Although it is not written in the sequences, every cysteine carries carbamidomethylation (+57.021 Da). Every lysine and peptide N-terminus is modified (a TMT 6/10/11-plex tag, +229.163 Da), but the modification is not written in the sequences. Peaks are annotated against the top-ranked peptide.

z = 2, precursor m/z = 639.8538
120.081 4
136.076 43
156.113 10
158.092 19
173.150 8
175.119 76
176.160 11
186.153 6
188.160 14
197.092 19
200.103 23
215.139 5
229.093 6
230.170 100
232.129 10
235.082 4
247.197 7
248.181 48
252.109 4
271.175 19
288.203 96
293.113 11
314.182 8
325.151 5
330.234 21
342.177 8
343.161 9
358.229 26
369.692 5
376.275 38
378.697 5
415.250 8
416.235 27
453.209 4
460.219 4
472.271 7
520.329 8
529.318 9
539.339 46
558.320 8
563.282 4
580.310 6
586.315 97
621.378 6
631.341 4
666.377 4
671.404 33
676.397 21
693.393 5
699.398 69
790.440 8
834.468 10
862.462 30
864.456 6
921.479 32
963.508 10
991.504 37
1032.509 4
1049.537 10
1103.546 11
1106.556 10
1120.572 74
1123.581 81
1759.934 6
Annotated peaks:
175.119	y1 +R
288.203	y2 +I
580.310	y4 +YE
693.393	y5 +I
864.456	y7 +GN
921.479	y8 +G
358.229	b1 +Q
415.250	b2 +G
472.271	b3 +G
586.315	b4 +N
699.398	b5 +I
862.462	b6 +Y
991.504	b7 +E
158.092	y1-NH3
271.175	y2-NH3
563.282	y4-NH3
330.234	a1
558.320	a4
671.404	a5
834.468	a6
963.508	a7
631.341	precursor-NH3(2+)
229.093	internal GGN
293.113	internal YE
342.177	internal GGNI
136.076	Imm-Y
230.170	whole tag
Best hit: QGGNIYEIR
Reliability: 99%
Also possible: none close
PTMs: only the fixed ones; Formula: C53[13C]4H92N15[15N]O17; Calculated mass: 1277.6931 Da; Error: -0.0 ppm; Matched intensity: 58%; Measured neutral mass: 1277.693 Da; Order not shown by the fragments: none

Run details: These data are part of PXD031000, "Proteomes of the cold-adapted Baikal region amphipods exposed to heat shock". Conditions of this sample: organism: Eulimnogammarus cyaneus; material: whole body; mixed conditions: heat shock (24.6 °C, 24 h), control 6 °C before and after exposition, pooled reference. The digesting enzyme was trypsin. Instrument: Q Exactive. Charge deconvolution was applied to those fragments whose charge was readable.